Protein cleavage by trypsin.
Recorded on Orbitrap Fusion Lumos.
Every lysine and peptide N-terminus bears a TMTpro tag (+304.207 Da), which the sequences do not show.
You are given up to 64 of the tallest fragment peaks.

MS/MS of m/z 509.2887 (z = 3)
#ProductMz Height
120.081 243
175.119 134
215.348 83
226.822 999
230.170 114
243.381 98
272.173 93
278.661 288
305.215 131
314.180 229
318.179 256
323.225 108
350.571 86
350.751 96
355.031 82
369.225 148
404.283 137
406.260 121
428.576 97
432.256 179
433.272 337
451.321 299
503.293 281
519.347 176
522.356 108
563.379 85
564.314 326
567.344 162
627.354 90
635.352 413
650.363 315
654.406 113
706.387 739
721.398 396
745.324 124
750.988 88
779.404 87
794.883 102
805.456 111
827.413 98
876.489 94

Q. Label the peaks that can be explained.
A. 175.119 y1, 432.256 y4, 503.293 y5, 650.363 y6, 721.398 y7, 433.272 b1, 564.314 b2, 635.352 b3, 706.387 b4, 805.456 b5, 876.489 b6, 318.179 int VAF, 120.081 imm(F), 305.215 cleaved tag

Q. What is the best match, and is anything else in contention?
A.
- QMAAVAFASVAR	99%

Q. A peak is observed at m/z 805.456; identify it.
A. The ion b5 accounts for m/z 805.456: the first 5 residues (QMAAV), charge 1+.

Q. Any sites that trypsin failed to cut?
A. None present.

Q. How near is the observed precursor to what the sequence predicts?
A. Using the theoretical m/z of 509.2875, one obtains an error of +2.3 ppm.